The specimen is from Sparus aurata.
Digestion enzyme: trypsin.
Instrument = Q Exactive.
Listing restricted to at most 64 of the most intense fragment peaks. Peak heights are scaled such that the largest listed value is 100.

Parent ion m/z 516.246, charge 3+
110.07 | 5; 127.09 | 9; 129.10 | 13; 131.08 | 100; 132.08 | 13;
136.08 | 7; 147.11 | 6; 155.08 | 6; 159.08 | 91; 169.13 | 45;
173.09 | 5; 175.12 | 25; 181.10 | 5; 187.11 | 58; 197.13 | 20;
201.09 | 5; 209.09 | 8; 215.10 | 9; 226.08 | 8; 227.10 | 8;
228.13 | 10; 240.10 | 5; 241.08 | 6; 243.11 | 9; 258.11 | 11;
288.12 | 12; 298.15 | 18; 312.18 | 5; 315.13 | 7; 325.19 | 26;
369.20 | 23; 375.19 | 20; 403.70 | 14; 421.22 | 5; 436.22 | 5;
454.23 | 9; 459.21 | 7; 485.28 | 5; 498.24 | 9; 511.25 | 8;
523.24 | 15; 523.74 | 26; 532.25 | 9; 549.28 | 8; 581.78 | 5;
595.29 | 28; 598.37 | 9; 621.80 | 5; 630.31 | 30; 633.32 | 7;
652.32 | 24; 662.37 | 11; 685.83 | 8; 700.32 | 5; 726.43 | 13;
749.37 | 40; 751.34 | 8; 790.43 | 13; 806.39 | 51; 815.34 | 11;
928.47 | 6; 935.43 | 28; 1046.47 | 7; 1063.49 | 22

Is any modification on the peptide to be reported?
None to report.

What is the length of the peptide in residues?
15 residues in total.

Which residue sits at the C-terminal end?
Arginine (R)

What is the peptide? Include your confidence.
SAEPVQEGPGPEGHR
Match confidence: almost certain

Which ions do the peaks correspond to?
131.08 = a2, 159.08 = b2, 806.39 = y8, 169.13 = int(PV-CO), 749.37 = y7, 630.31 = y12++, 595.29 = y5, 935.43 = y9, 325.19 = int(PVQ), 523.74 = y10-NH3++, 175.12 = y1, 652.32 = y6, 369.20 = y3, 1063.49 = y10, 375.19 = y7++, 197.13 = int(PV), 298.15 = y5++, 523.24 = y10-H2O++, 403.70 = y8++, 288.12 = b3, 258.11 = int(QE), 228.13 = int(VQ), 454.23 = int(EPVQ), 498.24 = y4, 532.25 = y10++, 127.09 = int(GP-CO), 209.09 = int(EP-H2O), 511.25 = int(PVQEG), 685.83 = y13-H2O++, 227.10 = int(EP), 1046.47 = y10-NH3, 315.13 = int(QEG), 459.21 = y9-H2O++, 155.08 = int(GP), 240.10 = int(QE-H2O), 312.18 = y2, 201.09 = int(AE), 110.07 = immonium H, 621.80 = y12-NH3++, 173.09 = int(AE-CO), 581.78 = y11++

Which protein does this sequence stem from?
Coronin (CORO7, A0A671Y994), residues 673 to 687.

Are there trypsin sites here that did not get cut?
No.